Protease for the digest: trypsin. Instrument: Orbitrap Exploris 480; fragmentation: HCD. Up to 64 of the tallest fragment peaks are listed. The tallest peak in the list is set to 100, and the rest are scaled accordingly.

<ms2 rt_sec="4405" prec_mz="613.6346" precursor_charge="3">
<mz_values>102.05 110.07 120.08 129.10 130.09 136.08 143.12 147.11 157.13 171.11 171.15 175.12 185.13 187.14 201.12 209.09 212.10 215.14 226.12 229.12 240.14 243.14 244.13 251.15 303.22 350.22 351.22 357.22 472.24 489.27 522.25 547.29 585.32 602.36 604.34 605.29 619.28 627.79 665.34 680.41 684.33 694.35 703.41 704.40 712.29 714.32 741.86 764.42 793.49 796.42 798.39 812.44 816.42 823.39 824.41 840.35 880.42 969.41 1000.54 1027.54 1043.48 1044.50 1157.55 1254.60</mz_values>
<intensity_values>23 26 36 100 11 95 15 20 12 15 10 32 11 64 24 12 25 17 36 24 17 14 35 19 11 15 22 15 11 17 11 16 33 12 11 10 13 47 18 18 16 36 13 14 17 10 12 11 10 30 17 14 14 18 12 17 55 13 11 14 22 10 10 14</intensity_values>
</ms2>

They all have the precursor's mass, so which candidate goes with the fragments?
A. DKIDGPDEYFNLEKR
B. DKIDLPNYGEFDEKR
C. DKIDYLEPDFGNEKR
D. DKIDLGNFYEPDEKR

Answer: B, DKIDLPNYGEFDEKR.

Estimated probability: 99%
Annotated peaks: immonium E 102.05; immonium F 120.08; immonium Y 136.08; y1 175.12; internal ID-28 201.12; internal PN 212.10; b2-18 226.12; internal ID 229.12; b2 244.13; y2 303.22; b3 357.22; b4 472.24; y8(2+) 522.25; y4 547.29; b5 585.32; y10-17(2+) 619.28; y10(2+) 627.79; b6-17 665.34; y11(2+) 684.33; y5 694.35; y12(2+) 741.86; b7 796.42; y13(2+) 798.39; y6 823.39; y7 880.42; y8 1043.48